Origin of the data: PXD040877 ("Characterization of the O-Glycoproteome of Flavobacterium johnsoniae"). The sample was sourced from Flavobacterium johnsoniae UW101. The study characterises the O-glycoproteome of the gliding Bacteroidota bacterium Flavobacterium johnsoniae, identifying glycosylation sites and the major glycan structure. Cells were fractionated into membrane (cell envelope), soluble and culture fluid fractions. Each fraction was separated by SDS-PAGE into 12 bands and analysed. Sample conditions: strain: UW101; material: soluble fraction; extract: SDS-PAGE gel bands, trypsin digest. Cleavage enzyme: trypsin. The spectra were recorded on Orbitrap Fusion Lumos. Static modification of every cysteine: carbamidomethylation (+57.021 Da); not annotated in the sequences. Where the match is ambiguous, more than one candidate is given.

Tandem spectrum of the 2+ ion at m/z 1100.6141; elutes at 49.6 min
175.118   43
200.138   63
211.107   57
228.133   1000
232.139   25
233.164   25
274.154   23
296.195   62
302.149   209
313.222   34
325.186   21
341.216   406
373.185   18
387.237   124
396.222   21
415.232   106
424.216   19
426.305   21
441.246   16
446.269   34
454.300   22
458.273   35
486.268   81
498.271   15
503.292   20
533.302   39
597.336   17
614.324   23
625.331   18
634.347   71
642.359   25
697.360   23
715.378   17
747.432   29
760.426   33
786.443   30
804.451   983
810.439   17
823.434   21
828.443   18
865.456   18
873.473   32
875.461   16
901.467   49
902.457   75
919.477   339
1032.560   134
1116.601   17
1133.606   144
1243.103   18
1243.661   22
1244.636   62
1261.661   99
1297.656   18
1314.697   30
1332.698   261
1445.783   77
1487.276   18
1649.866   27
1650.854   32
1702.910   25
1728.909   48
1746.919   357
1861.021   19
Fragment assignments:
175.118 y1
200.138 a2
211.107 b2-NH3
228.133 b2
232.139 y2
302.149 int. PGF
313.222 a3
341.216 b3
415.232 int. LPGF
426.305 a4
446.269 y4
454.300 b4
486.268 int. PGFIA
533.302 y5
614.324 int. PGFIAQ
634.347 y6
747.432 y7
786.443 y8-H2O
804.451 y8
865.456 y17-NH3^2
901.467 y9-H2O
902.457 y9-NH3
919.477 y9
1032.560 y10
1133.606 y11
1243.661 y12-H2O
1244.636 y12-NH3
1261.661 y12
1314.697 y13-H2O
1332.698 y13
1445.783 y14
1649.866 y16
1728.909 y17-H2O
1746.919 y17
ID: INILPGFIAQTLDGITSTLGR
Est. probability: 99%
Error: -5.8 ppm
Intensity explained: 86%
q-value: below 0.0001
Protein match: Aspartate kinase (Fjoh_2575, A5FGQ9)
Residues: 183-203
Protein's organism: Flavobacterium johnsoniae